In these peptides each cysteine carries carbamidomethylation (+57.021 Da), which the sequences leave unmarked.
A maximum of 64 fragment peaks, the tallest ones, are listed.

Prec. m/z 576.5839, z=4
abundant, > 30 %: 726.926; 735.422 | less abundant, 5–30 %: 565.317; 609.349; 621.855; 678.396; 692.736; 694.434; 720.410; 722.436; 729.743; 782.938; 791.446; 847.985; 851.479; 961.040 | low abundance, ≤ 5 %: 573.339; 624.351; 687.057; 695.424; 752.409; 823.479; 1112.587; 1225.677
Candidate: VQRPQIEPIIYRDLFLFR, probability 99%
Modifications: none; Elemental formula: C109H171N29O26; Theoretical neutral mass: 2302.2950 Da; Precursor error: +5.0 ppm; Share of listed intensity explained: 85%; Bonds covered: 9 of 17; Precursor neutral mass: 2302.306 Da
Peak labels: 695.424 = y5+, 565.317 = y8++, 621.855 = y9++, 678.396 = y10++, 726.926 = y11++, 791.446 = y12++, 847.985 = y13++, 692.736 = y16+++, 735.422 = y17+++, 609.349 = b5+, 722.436 = b6+, 851.479 = b7+, 1112.587 = y8-NH3+, 1225.677 = y9-NH3+, 782.938 = y12-NH3++, 823.479 = a7+

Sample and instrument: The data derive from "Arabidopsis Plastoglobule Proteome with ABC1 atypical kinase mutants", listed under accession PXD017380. Species sampled: Arabidopsis thaliana. Sample details: strain: Col-0; time: 2.5 weeks growth; medium: soil, 16 hour photoperiod. Proteolysis: trypsin. Measurements were performed with Q Exactive as the instrument.